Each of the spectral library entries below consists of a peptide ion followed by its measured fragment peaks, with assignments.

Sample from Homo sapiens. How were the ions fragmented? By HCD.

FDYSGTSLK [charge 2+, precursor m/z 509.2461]
120.081   58 imm(F)
129.102   2 y1-H2O
136.075   23 imm(Y)
147.112   4 y1
191.117   5
210.109   5
217.097   17
223.107   1 YS-CO internal
235.107   33 a2
251.102   4 YS internal
260.195   2 y2
263.102   54 b2
323.110   7
323.145   1
330.950   2
346.927   3
347.229   4 y3
364.939   3
378.199   5 y7++
426.166   5 b3
430.932   2
448.276   3 y4
448.941   11
467.192   2
475.241   2
495.186   2 b4-H2O
496.266   2
500.242   5 prec-H2O++
505.296   21 y5
513.196   2 b4
574.319   2 y6-H2O
591.272   2
592.329   46 y6
737.383   5 y7-H2O
755.391   100 y7
852.408   4 y8-H2O
870.418   47 y8
Est. probability: 0.99

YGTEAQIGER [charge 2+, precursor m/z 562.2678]
100.867   7
109.303   7
116.016   8
129.103   16
131.657   8
132.102   7
133.043   27
136.075   100 imm(Y)
137.665   7
160.844   7
175.710   8
179.048   15
182.081   19
221.093   31 b2
227.692   8
232.077   8
247.054   7
263.107   17
279.203   8
292.135   20
304.128   12 b3-H2O
314.243   7
324.940   8
361.186   13 y3
407.904   9
474.269   18 y4
475.218   11
502.963   9
536.962   9
552.133   9
552.204   9
602.327   19 y5
656.321   8
673.364   52 y6
696.444   8
735.879   8
802.400   40 y7
832.414   17
860.419   17
898.895   9
903.456   32 y8
916.448   8
942.479   9
960.477   79 y9
1053.465   9
1103.462   12
Est. probability: 0.90

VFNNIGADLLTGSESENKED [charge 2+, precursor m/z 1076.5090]
168.065   11
186.076   13
201.087   5
204.087   35
219.149   16 a2
229.093   13 NN internal
247.144   5 b2
260.197   8
284.125   8
342.176   6 NNI internal
361.187   9 b3
375.223   13
391.180   5 y3
430.208   6
458.204   10 b4-NH3
475.230   30 b4
488.308   10
489.246   15 FNNI internal
505.222   9 y4
543.292   15
560.317   14 a5
571.288   6 b5-NH3
588.314   28 b5
601.392   5
634.267   5 y5
721.299   16 y6
729.454   8
767.814   9
994.395   25 y9
1020.574   14
1028.055   5
1058.984   5
1065.135   5
1067.497   6 prec-H2O++
1095.440   40 y10
1105.814   5
1106.300   5
1122.896   5
1125.921   10
1132.519   5
1140.920   10
1150.620   5
1206.322   10
1208.527   15 y11
1218.677   5
1242.122   5
1248.354   5
1250.658   16
1261.579   10
1289.569   9
1321.610   15 y12
1343.240   5
1343.613   9
1345.857   9
1364.707   13
1399.405   5
1436.640   22 y13
1507.673   9 y14
1511.200   15
1521.256   7
1523.982   5
1547.678   13 y15-NH3
1564.696   100 y15
1677.770   12 y16
Est. probability: 0.99

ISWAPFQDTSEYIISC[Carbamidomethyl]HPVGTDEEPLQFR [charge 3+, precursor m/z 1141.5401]
240.134   4
244.093   3 QD internal
245.128   18 PF internal
246.123   6 SW-CO internal
256.108   11 SW-H2O internal
258.124   4 WA internal
262.155   3
274.118   10 SW internal
276.108   3
276.135   10 FQ internal
322.186   4 y2
339.201   4 PLQ internal
341.183   4
345.155   10 SWA internal
369.191   46 b3-H2O
373.187   20 PFQ internal
380.143   3 SEY internal
387.201   13 b3
391.163   4 FQD internal
417.006   3
440.229   10 b4-H2O
488.213   26 PFQD internal
566.286   3
660.383   44 y5
688.140   3
753.866   10 y13-H2O++
763.367   3
787.334   4
789.421   10 y6
805.339   4
886.407   4 y15++
902.415   3
918.474   27 y7
943.437   4
968.393   10
989.457   10
990.136   4
999.987   4
1081.497   10
1082.529   3
1134.565   5 y9
1183.148   3
1189.067   3 y20++
1191.567   29 y10
1239.584   4 y21++
1240.585   15
1288.548   4
1290.638   12 y11
1291.682   4
1297.091   12 y22++
1316.290   3
1369.658   5 y12-H2O
1387.686   100 y12
1390.673   4
1462.925   4
1474.686   5 y25-NH3++
1483.166   12 y25++
1524.734   15 y13
1579.679   5
1684.799   4 y14
1771.795   28 y15
1884.874   16 y16
1886.903   4
1997.983   5 y17
Est. probability: 0.99

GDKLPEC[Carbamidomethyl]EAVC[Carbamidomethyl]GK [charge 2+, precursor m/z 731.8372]
110.071   7
122.222   5
129.102   100 y1-H2O
130.086   13 y1-NH3
147.113   20 y1
175.119   20
184.108   8
189.087   5
203.103   17
204.135   5 y2
212.103   46
215.139   15
227.103   10
231.098   11
240.135   8
244.129   8
258.146   9
272.161   11
282.145   5
283.139   31 b3-H2O
288.203   5
301.151   20 b3
310.176   37
347.172   29
364.165   28 y3
375.165   26
384.170   15
385.172   17
386.170   10
386.239   10 a4
396.223   42 b4-H2O
407.193   11
414.235   55 b4
422.204   14
424.219   14
463.235   9 y4
504.244   23
516.177   5 PEC[Carbamidomethyl]E internal
517.211   17
521.271   83
534.270   11 y5
585.269   7
587.214   16 PEC[Carbamidomethyl]EA internal
666.882   7
667.309   6
674.336   13
686.285   9 PEC[Carbamidomethyl]EAV internal
699.848   5
703.364   9
714.319   10
722.810   8
823.345   14 y7
903.420   7
952.385   6 y8
1010.403   5
1037.533   7
1042.493   6
1049.439   91 y9
1158.508   8
1162.530   10 y10
1202.036   5
1228.129   5
1231.556   23
1454.956   5
Est. probability: 0.99